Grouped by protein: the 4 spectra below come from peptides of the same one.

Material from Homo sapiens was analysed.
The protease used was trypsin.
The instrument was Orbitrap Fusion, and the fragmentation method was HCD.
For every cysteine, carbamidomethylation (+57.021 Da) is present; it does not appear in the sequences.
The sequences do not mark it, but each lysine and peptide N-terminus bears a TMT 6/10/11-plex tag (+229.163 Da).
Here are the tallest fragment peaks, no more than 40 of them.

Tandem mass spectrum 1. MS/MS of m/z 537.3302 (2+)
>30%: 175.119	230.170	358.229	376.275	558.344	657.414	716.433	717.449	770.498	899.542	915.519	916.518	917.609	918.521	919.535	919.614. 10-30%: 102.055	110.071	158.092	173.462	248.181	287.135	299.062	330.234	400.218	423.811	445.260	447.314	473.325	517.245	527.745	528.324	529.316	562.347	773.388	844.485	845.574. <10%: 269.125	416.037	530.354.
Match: QSLVLER - 99%
Peaks accounted for: 175.119 is y1, 716.433 is y6, 358.229 is b1, 445.260 is b2, 558.344 is b3, 657.414 is b4, 770.498 is b5, 899.542 is b6, 158.092 is y1-NH3, 287.135 is y2-NH3, 400.218 is y3-NH3, 330.234 is a1, 530.354 is a3, 528.324 is precursor-H2O++, 102.055 is imm. E, 230.170 is intact tag

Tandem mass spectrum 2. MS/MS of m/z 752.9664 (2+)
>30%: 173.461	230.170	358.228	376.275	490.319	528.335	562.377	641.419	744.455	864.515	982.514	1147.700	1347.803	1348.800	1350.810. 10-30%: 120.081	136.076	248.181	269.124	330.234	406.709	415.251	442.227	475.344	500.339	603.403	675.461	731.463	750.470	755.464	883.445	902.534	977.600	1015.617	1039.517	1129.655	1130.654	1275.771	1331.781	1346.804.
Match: QGLINFLNK - 99%
Peaks accounted for: 376.275 is y1, 490.319 is y2, 603.403 is y3, 750.470 is y4, 864.515 is y5, 977.600 is y6, 1147.700 is y8, 358.228 is b1, 415.251 is b2, 528.335 is b3, 641.419 is b4, 755.464 is b5, 902.534 is b6, 1015.617 is b7, 1129.655 is b8, 330.234 is a1, 500.339 is a3, 744.455 is precursor-NH3++, 120.081 is imm. F, 230.170 is intact tag, 1130.654 is b8 M+1

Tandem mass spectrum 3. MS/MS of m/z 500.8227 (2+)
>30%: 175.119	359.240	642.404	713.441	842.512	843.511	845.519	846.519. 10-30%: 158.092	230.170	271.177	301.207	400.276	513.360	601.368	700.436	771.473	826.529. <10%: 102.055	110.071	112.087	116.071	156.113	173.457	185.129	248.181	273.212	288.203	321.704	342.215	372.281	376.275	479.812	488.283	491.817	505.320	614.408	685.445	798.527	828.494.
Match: AVLEALR - 99%
Peaks accounted for: 175.119 is y1, 288.203 is y2, 359.240 is y3, 488.283 is y4, 601.368 is y5, 700.436 is y6, 301.207 is b1, 400.276 is b2, 513.360 is b3, 642.404 is b4, 713.441 is b5, 826.529 is b6, 158.092 is y1-NH3, 271.177 is y2-NH3, 342.215 is y3-NH3, 273.212 is a1, 372.281 is a2, 614.408 is a4, 685.445 is a5, 798.527 is a6, 491.817 is precursor-H2O++, 185.129 is internal AL, 102.055 is imm. E, 112.087 is imm. R-NH3, 230.170 is intact tag

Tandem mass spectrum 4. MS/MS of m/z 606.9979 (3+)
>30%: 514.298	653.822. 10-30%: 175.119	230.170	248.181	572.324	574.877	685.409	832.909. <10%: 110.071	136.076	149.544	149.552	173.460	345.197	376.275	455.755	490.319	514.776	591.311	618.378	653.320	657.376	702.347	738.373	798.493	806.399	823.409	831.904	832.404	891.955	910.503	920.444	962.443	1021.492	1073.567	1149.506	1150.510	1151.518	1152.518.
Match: VNELITNSQSEISR - 99%
Peaks accounted for: 175.119 is y1, 591.311 is y5, 806.399 is y7, 920.444 is y8, 1021.492 is y9, 572.324 is b3, 685.409 is b4, 798.493 is b5, 702.347 is y6-NH3, 230.170 is intact tag

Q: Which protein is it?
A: Coiled-coil domain-containing protein 40 (CCDC40, Q4G0X9).

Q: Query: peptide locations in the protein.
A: AVLEALR (515-521), VNELITNSQSEISR (705-718), QGLINFLNK (727-735), QSLVLER (1091-1097).

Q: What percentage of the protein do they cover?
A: Sequence coverage: 37/1142 residues, 3%.